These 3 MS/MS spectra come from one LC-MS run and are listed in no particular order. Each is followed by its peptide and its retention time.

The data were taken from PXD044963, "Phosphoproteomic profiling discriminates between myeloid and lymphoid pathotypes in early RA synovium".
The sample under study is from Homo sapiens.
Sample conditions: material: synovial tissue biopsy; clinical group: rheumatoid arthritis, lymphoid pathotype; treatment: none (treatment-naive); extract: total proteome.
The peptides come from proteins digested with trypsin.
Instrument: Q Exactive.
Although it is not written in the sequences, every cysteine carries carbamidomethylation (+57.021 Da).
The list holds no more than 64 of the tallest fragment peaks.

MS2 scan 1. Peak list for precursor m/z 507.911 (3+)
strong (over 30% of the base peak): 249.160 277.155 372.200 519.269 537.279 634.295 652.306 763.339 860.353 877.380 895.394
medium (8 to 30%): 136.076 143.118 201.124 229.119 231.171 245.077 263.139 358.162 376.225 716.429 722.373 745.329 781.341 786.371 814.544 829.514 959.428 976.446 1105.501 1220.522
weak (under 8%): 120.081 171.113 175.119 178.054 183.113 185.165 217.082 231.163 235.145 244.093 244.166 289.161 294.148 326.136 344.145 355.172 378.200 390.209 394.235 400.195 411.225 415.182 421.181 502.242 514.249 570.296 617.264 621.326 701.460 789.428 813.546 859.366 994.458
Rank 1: GLIDEVNQ(+0.98)DFTNR
Probability: 0.85
Other contenders: GLIDEVN(+0.98)QDFTNR - 0.10
Peak assignments (first sequence): 120.081 (immonium F); 143.118 (a2); 171.113 (b2); 175.119 (y1); 201.124 (ID-CO internal); 217.082 (DE-CO internal); 229.119 (ID internal); 244.093 (NQ(+0.98) internal); 245.077 (DE internal); 289.161 (y2); 326.136 (DEV-H2O internal); 344.145 (DEV internal); 358.162 (IDE internal); 372.200 (y3-H2O); 390.209 (y3); 502.242 (precursor-NH3 3+); 519.269 (y4-H2O); 537.279 (y4); 634.295 (y5-H2O); 652.306 (y5); 763.339 (y6-H2O); 781.341 (y6); 877.380 (y7-H2O); 895.394 (y7); 976.446 (y8-H2O); 994.458 (y8); 1105.501 (y9-H2O); 1220.522 (y10-H2O)
RT (min): 85.1

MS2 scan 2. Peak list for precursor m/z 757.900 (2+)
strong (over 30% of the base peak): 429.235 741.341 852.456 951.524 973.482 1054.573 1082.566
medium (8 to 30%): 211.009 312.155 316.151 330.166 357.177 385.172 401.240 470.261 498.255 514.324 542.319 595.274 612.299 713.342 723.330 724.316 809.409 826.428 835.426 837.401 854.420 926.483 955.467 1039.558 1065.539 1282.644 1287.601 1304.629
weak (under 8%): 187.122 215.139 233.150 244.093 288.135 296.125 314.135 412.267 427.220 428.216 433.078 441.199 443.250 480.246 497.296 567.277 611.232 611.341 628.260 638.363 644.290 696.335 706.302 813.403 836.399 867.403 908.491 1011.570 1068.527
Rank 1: ITDVIPSEAINELT
Probability: 0.99
Peak assignments: 215.139 (b2); 233.150 (y2); 296.125 (PSE-H2O internal); 312.155 (b3-H2O); 314.135 (PSE internal); 316.151 (TDV internal); 330.166 (b3); 357.177 (INE internal); 385.172 (PSEA internal); 401.240 (a4); 427.220 (IPSE internal); 428.216 (EAIN internal); 429.235 (b4); 470.261 (INEL internal); 498.255 (PSEAI internal); 514.324 (a5); 542.319 (b5); 612.299 (PSEAIN internal); 926.483 (b9); 955.467 (y9-H2O); 973.482 (y9); 1011.570 (a10); 1039.558 (b10); 1282.644 (b12)
RT (min): 113.0

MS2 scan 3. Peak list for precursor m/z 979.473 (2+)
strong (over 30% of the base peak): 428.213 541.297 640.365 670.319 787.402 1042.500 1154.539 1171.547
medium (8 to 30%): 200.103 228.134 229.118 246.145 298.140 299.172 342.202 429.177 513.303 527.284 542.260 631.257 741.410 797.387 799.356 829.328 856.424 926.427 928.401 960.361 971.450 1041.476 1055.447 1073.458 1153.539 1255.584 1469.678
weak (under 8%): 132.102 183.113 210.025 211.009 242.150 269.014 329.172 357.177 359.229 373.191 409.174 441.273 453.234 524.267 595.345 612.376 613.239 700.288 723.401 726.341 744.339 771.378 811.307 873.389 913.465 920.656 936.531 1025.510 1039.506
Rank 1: AQVEIVTDGEEPAEMIQV
Probability: 0.99
Peak assignments: 200.103 (b2); 228.134 (y2-H2O); 229.118 (y2-NH3); 242.150 (IQ internal); 246.145 (y2); 298.140 (EPA internal); 299.172 (b3); 342.202 (y3-NH3); 357.177 (QVE internal); 359.229 (y3); 373.191 (MIQ internal); 428.213 (b4); 429.177 (PAEM internal); 441.273 (VEIV internal); 513.303 (a5); 524.267 (b5-NH3); 541.297 (b5); 542.260 (PAEMI internal); 612.376 (a6); 640.365 (b6); 670.319 (PAEMIQ internal); 723.401 (b7-H2O); 741.410 (b7); 787.402 (y7); 913.465 (b9); 1042.500 (b10); 1153.539 (b11-H2O); 1171.547 (b11)
RT (min): 111.1